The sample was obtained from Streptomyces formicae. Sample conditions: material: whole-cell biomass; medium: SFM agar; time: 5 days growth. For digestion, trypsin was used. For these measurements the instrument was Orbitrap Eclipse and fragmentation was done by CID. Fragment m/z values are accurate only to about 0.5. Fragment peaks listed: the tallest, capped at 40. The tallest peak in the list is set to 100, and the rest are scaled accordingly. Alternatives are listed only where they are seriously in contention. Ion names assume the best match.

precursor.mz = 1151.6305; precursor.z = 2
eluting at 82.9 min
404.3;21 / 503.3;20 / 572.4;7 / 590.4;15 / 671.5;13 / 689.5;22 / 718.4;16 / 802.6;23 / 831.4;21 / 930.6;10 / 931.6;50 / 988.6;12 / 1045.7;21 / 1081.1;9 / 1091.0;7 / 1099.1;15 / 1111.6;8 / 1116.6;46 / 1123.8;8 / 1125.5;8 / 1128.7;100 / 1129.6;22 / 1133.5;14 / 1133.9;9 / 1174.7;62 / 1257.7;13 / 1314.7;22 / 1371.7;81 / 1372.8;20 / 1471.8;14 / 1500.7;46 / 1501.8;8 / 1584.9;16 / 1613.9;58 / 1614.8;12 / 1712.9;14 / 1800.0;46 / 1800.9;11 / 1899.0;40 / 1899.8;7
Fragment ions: y7 at 718.4, y8 +I at 831.4, y9 +V at 930.6, y11 +PT at 1128.7, y12 +E at 1257.7, y13 +G at 1314.7, y14 +G at 1371.7, y15 +E at 1500.7, y16 +L at 1613.9, y17 +V at 1712.9, y18 +S at 1800.0, y19 +V at 1899.0, b1 +[TMTpro]-V at 404.3, b3 +VS at 590.4, b4 +V at 689.5, b5 +L at 802.6, b6 +E at 931.6, b7 +G at 988.6, b8 +G at 1045.7, b9 +E at 1174.7, b11 +PT at 1372.8, b12 +V at 1471.8, b13 +I at 1584.9, y11-NH3 at 1111.6, b3-H2O at 572.4, b4-H2O at 671.5, y5 or b2 at 503.3, y11 iso1 at 1129.6, y15 iso1 at 1501.8, y16 iso1 at 1614.8, y18 iso1 at 1800.9, y19 iso1 at 1899.8
Match: [TMTpro]-VVSVLEGGEPTVITNAEGAR [firm]
Mods: a TMTpro tag on the N-terminus | Calculated monoisotopic mass: 2301.2501 Da | Share of listed intensity explained: 88% | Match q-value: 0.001 | Source protein: Chaperone protein DnaK (dnaK, A0ABY3WCL9) | Neutral mass: 2301.246 Da | Specificity: one end was not made by the enzyme | Order taken from the database: P10-T11, T14-R20